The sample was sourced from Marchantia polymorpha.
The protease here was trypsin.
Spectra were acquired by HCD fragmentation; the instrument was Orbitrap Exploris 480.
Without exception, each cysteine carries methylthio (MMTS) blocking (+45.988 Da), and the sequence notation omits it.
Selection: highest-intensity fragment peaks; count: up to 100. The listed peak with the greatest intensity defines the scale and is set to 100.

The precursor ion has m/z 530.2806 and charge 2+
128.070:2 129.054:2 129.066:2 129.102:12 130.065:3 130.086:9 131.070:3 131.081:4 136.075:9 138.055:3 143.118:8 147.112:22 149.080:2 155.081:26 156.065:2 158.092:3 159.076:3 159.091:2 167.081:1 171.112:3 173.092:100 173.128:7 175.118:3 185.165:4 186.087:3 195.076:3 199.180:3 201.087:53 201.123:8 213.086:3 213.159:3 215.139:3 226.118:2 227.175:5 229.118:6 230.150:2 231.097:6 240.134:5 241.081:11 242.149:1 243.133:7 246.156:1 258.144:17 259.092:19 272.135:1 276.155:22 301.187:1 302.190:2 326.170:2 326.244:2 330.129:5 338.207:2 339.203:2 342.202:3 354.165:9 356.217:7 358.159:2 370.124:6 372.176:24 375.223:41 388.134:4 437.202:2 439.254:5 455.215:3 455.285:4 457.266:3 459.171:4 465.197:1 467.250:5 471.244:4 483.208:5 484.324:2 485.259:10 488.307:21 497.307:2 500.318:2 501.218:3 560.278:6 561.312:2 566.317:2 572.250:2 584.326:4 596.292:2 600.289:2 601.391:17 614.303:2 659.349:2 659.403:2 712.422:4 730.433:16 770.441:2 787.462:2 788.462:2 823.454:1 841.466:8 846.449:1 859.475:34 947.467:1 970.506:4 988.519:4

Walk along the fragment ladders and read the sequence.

The 2+ precursor ion, m/z 530.2806, has neutral mass 1058.547 Da.

With water plus a proton (19.018) as the starting point, the y ladder from the C-terminus reads:
y1 147.112: +128.094 = K
y2 276.155: +129.043 = E
y3 375.223: +99.068 = V
y4 488.307: +113.084 = L/I
y5 601.391: +113.084 = L/I
y6 730.433: +129.042 = E
y7 859.475: +129.042 = E
y8 988.519: +129.044 = E
MH+ exceeds the last y ion by 71.03, corresponding to A

In the b series, reading runs from the N-terminus and begins at a proton (1.007):
b2 201.087: +200.080 = a gap (could be A + E, in either order)
b3 330.129: +129.042 = E
b4 459.171: +129.042 = E
b5 572.250: +113.079 = L/I

It matches AEEELIVEK, which is 1058.550 Da by calculation. The ladders do not distinguish L from I.

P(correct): 0.99
Annotated peaks:
147.11 → y1
276.16 → y2
375.22 → y3
488.31 → y4
601.39 → y5
730.43 → y6
859.48 → y7
988.52 → y8
201.09 → b2
330.13 → b3
459.17 → b4
572.25 → b5
129.10 → y1-H2O
130.09 → y1-NH3
258.14 → y2-H2O
712.42 → y6-H2O
841.47 → y7-H2O
970.51 → y8-H2O
173.09 → a2
185.17 → int IV-CO
199.18 → int LI-CO
201.12 → int VE-CO
213.16 → int IV
215.14 → int EL-CO
227.18 → int LI
229.12 → int VE
231.10 → int EE-CO
241.08 → int EE-H2O
243.13 → int EL
259.09 → int EE
326.24 → int LIV
338.21 → int ELI-H2O
342.20 → int IVE
354.17 → int EEL-H2O
356.22 → int ELI
370.12 → int EEE-H2O
372.18 → int EEL
388.13 → int EEE
455.29 → int ELIV
485.26 → int EELI
501.22 → int EEEL